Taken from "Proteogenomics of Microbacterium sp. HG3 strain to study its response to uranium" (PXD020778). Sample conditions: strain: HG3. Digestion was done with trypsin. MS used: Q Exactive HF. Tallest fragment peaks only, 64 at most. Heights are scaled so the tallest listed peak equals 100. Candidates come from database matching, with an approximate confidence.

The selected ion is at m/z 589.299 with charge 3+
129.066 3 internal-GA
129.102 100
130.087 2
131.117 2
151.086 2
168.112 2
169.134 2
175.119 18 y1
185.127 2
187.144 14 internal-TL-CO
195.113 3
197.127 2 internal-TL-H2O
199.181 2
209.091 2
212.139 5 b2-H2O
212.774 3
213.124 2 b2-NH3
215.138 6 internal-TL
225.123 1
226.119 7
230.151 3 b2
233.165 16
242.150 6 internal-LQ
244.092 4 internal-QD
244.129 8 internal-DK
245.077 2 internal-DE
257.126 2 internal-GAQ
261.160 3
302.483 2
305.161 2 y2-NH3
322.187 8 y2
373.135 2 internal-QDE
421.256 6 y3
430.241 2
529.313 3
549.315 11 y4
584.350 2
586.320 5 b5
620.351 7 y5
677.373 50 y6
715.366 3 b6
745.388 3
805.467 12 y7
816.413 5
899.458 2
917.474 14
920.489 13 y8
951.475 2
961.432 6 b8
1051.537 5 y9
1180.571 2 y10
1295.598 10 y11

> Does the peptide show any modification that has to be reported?
No modifications to list.

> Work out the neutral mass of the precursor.
1764.875 Da, the result of (m/z minus 1.00728) times 3.

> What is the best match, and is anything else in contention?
{"KTLQDEMDKGAQVFR": "firm, 99%"}
Likely interfering peptide: FITATDVSAPR/2 at m/z 589.32, with 261.160 = b2, 430.241 = y4, 529.313 = y5, 745.388 = y7, 917.474 = y9